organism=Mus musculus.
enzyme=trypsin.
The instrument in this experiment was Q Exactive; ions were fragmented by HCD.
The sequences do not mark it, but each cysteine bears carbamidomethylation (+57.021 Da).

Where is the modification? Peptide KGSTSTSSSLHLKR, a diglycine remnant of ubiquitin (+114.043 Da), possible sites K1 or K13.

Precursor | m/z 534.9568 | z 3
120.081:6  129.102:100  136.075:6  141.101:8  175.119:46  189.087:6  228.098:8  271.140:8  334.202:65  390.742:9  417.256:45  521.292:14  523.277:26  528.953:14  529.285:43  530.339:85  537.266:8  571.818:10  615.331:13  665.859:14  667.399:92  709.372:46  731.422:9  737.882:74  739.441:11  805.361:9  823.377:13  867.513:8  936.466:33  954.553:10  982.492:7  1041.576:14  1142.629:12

Checked against y3 at 530.339, y4 at 667.399 and y13 2+ at 737.882: K13 fits, no fit for K1. site: K13 | peptide: KGSTSTSSSLHLK(gg)R.

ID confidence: 99%
Assignments: 175.119 y1 | 417.256 y2 | 530.339 y3 | 667.399 y4 | 334.202 y4 2+ | 390.742 y5 2+ | 867.513 y6 | 954.553 y7 | 1041.576 y8 | 521.292 y8 2+ | 1142.629 y9 | 571.818 y9 2+ | 615.331 y10 2+ | 665.859 y11 2+ | 709.372 y12 2+ | 737.882 y13 2+ | 823.377 b9 | 936.466 b10 | 537.266 b11 2+ | 805.361 b9-H2O | 528.953 p-H2O 3+ | 529.285 p-NH3 3+ | 189.087 internal ST